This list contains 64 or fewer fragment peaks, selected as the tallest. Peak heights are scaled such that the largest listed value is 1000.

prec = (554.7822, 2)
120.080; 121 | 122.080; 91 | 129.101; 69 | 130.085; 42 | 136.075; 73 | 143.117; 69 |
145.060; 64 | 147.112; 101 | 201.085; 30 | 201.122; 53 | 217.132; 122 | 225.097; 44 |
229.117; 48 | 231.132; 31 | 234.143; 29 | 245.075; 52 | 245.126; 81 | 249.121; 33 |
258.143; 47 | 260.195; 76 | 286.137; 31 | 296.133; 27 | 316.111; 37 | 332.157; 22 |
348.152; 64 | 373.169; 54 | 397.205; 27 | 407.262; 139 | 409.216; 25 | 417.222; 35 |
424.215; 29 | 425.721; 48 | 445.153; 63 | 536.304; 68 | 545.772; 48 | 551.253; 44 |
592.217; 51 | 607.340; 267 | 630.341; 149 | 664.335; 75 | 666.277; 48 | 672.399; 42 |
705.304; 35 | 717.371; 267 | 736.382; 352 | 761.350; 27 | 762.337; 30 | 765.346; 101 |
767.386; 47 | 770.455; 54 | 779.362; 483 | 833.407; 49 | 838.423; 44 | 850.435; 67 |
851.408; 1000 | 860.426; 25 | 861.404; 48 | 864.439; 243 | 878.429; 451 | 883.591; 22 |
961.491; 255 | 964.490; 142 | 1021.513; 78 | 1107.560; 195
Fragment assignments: y_1 +K 147.112; y_2 +L 260.195; y_3 +F 407.262; y_4 +E 536.304; y_5 +A 607.340; y_6 +E 736.382; y_7 +D 851.408; y_8 +L 964.490; y_9 +G 1021.513; b_2 +SG 145.060; b_3 +L 258.143; b_4 +D 373.169; y_1-H2O 129.101; y_1-NH3 130.085; precursor-H2O²⁺ 545.772; GLD internal 286.137; DEA internal 316.111; AEF internal 348.152; DEAE internal 445.153; imm(F) 120.080
Sequence: SGLDEAEFLK 99%
Molecular formula: C49H77N11O18
Monoisotopic mass: 1107.5448 Da
Mass error: +4.5 ppm
Explained intensity: 43%
Bond coverage: 9 of 9
Order not fixed by the main ion series: none

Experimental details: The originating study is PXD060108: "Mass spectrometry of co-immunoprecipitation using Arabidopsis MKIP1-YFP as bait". The biological source of the sample is Arabidopsis thaliana. Co-immunoprecipitation with anti-YFP beads coupled to shotgun proteomics was used to identify proteins bound to the plastid protein MKIP1 in Arabidopsis lines expressing MKIP1-YFP, with untransformed wild-type (Col-0) plants as controls. Three independent experiments with multiple replicate plants were analysed separately. Experimental condition: strain: Col-0; extract: anti-YFP co-immunoprecipitate. Protein digestion was performed with trypsin. Instrument = Q Exactive. Where isotope peaks gave a fragment's charge, it was converted to its singly charged m/z.